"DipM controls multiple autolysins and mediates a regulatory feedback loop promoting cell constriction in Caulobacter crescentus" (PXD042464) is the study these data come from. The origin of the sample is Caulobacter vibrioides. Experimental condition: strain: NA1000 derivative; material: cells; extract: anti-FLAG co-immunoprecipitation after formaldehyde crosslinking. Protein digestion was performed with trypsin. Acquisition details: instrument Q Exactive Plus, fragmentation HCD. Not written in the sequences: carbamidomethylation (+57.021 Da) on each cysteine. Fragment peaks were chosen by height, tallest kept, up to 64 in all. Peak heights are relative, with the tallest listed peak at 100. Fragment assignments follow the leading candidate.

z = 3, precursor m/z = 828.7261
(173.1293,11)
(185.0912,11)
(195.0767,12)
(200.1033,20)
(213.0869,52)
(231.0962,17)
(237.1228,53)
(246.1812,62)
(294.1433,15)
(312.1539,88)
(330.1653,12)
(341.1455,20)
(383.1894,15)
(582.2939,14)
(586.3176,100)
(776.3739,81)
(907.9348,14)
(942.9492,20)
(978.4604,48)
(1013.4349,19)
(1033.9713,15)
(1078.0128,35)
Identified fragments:
y2 +VK 246.1812
y6 586.3176
y14(2+) 776.3739
y17(2+) +AFD 942.9492
y18(2+) +A 978.4604
y20(2+) +AQ 1078.0128
b2 +ET 231.0962
b3 +V 330.1653
y19-NH3(2+) 1033.9713
b2-H2O 213.0869
b3-H2O 312.1539
b4-H2O 383.1894
b6-H2O 582.2939
int(AQ) 200.1033
int(PGAD) 341.1455
Potential peptides:
1) ETVAQAAFDPYRDAEYAPGADVK (prob. 0.90)
Monoisotopic mass: 2483.1605 Da
Error: -1.6 ppm
Bond coverage: 7 of 22
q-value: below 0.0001
Source protein: Choline dehydrogenase (CCNA_02725, A0A0H3CBD0)
Location: 432-454
Taxon: Caulobacter vibrioides